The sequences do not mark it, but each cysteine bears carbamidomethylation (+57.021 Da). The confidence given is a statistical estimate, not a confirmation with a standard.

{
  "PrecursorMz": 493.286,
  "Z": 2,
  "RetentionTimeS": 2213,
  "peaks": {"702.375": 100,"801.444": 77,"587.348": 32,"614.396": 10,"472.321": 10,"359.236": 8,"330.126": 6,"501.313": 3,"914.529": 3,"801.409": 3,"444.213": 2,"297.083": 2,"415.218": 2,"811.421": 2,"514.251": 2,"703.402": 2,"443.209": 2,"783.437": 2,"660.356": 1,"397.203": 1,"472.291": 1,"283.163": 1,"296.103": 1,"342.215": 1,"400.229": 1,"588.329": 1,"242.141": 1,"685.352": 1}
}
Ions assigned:
359.236,y3 +IAR
472.321,y4 +L
587.348,y5 +D
702.375,y6 +D
801.444,y7 +V
914.529,y8 +L
514.251,b5
342.215,y3-NH3
685.352,y6-NH3
783.437,y7-H2O
330.126,internal VDD
443.209,internal LVDD
Assignment: ALVDDLIAR (0.99)
PTMs: none
Chemical formula: C43H76N12O14
Bonds covered: 6 of 8
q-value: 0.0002
Source protein: Chaperone protein DnaK (dnaK, P20442)
Residues: 302-310
Taxon: Caulobacter vibrioides
Observed mass: 984.557 Da
Specificity: one end was not made by the enzyme
Residues the ladder does not order: I7-R9

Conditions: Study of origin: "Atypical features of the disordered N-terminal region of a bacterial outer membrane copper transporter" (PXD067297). Organism(s): Caulobacter vibrioides NA1000. Conditions of this sample: strain: NA1000; medium: PYE. Proteolytic enzyme: trypsin. The measurements were made on timsTOF Pro.